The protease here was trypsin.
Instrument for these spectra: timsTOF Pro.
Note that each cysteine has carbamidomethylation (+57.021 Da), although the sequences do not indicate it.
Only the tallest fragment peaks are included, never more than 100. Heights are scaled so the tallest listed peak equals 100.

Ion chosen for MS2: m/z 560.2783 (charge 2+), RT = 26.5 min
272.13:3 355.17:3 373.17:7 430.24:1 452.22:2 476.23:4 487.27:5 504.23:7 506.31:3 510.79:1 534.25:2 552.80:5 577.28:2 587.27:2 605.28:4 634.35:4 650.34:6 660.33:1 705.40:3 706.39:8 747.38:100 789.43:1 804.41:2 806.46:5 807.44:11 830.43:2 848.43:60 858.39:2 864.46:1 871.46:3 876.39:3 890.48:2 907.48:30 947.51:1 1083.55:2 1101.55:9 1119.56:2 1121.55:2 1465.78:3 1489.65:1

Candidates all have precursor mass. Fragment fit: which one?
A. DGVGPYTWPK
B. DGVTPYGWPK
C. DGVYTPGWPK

DGVTPYGWPK, labeled B. b and y ions with a match: 5 for A, 9 for B and 6 for C.

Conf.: very strong
Annotation: 430.24 y3, 487.27 y4, 650.34 y5, 747.38 y6, 848.43 y7, 947.51 y8, 272.13 b3, 373.17 b4, 876.39 b8, 830.43 y7-H2O, 355.17 b4-H2O, 452.22 b5-H2O, 858.39 b8-H2O, 504.23 PYGW internal